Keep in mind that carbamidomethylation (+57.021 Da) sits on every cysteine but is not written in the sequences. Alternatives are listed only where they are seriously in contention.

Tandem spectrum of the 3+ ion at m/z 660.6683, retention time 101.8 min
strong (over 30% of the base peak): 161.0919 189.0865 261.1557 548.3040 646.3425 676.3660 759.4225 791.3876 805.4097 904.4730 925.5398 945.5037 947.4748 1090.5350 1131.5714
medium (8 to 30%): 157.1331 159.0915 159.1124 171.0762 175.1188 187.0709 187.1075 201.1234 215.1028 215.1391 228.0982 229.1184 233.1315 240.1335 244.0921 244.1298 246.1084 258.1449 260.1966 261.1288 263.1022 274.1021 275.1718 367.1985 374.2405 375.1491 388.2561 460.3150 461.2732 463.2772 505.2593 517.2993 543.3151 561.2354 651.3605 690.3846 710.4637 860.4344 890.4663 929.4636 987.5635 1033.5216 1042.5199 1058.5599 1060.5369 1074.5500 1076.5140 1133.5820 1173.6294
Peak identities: 261.1557 is y2; 374.2405 is y3; 461.2732 is y4; 548.3040 is y5; 676.3660 is y6; 791.3876 is y7; 890.4663 is y8; 947.4748 is y9; 1076.5140 is y10; 258.1449 is b2; 543.3151 is b5; 690.3846 is b6; 805.4097 is b7; 904.4730 is b8; 1033.5216 is b9; 1090.5350 is b10; 860.4344 is b16²⁺; 244.1298 is y2-NH3; 929.4636 is y9-H2O; 240.1335 is b2-H2O; 187.0709 is int. EG; 187.1075 is int. DV-CO; 201.1234 is int. SI; 215.1028 is int. DV; 215.1391 is int. TL; 229.1184 is int. VE; 244.0921 is int. DQ; 263.1022 is int. FD
Leading candidate: KETLAFDVEGVDQSSINK [high]
Precursor mass error: -0.8 ppm; Cleavages seen: 13 of 17; Taxon: Aquifex aeolicus; Residues whose order the peaks leave open: K1-E2, T3-A5, N17-K18

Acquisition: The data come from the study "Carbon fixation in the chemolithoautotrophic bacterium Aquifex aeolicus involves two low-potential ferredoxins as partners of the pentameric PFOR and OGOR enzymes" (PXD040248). Sample organism: Aquifex aeolicus. Recorded for this sample: strain: VF5; material: cells; medium: SME mineral medium with thiosulfate under H2/CO2; time: late exponential phase; extract: total protein extract (5% SDS), S-Trap digestion. The digesting enzyme was trypsin. Instrument: Q Exactive, HCD.